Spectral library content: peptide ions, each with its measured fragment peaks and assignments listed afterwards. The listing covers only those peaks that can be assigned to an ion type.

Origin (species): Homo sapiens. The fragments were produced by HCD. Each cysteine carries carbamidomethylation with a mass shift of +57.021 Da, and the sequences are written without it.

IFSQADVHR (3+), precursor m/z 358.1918
```text
110.074(12.66) [immonium H]
120.083(100.00) [immonium F]
158.094(2.33) [y1-17]
175.121(34.83) [y1]
207.116(13.97) [internal-FS-28]
216.101(24.41) [internal-SQ]
217.102(2.28) [internal-FS-18]
233.168(34.23) [a2]
235.111(8.41) [internal-FS]
261.163(5.06) [b2]
287.138(2.63) [internal-SQA]
295.153(2.93) [y2-17]
312.181(27.63) [y2]
402.169(2.91) [internal-SQAD]
411.251(33.11) [y3]
526.281(29.14) [y4]
597.318(89.62) [y5]
708.353(19.28) [y6-17]
725.377(19.69) [y6]
812.413(25.82) [y7]
```
Conf.: firm